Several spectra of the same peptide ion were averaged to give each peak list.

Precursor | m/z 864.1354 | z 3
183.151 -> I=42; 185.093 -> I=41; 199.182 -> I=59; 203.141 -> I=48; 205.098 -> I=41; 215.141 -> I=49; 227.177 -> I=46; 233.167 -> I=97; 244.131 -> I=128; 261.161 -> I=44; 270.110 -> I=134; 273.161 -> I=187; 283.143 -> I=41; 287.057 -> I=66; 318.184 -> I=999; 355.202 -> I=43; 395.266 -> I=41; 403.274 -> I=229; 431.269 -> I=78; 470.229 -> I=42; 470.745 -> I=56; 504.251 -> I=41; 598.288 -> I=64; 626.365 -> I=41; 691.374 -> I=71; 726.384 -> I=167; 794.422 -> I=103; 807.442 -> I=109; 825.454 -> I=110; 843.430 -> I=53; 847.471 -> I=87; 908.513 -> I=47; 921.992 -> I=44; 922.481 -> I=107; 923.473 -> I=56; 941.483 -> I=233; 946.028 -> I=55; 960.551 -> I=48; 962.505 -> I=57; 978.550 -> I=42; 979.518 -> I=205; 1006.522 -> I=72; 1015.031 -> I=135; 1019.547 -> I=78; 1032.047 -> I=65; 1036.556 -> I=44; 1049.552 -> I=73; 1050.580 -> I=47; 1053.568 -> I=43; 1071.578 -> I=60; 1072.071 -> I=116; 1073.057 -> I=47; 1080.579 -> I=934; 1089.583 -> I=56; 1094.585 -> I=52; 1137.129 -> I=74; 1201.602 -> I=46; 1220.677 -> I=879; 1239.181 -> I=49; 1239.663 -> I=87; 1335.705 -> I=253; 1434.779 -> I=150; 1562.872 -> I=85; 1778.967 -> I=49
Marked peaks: 203.141 y2 +AL | 691.374 y6 | 847.471 y7 +R | 960.551 y8 +L | 1220.677 y10 +PY | 1335.705 y11 +D | 1434.779 y12 +V | 1562.872 y13 +K | 946.028 y16^2+ +LSQ | 1032.047 y18^2+ +GD | 1080.579 y19^2+ +P | 807.442 y21^3+ +FL | 318.184 b3 +LGF | 431.269 b4 +L | 1137.129 b20^2+ | 1071.578 y19-H2O^2+ | 1072.071 y19-NH3^2+ | 403.274 a4 | 205.098 int GF | 233.167 int FL-CO | 261.161 int FL | 270.110 int PGD | 470.229 int PGDLS | 598.288 int PGDLSQ
Proposed sequence: LGFLPGDLSQKVDPYLRPLYDAL
P(correct): 99%
Mods: none; Calculated mass: 2589.3843 Da; Cleavages seen: 14 of 22; Species: Escherichia coli; Order taken from the database: L1-G2, G6-D7, L8-Q10, P14-Y15, P18-Y20, A22-L23

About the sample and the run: Taxon: Escherichia coli. Note that fragmentation was by HCD.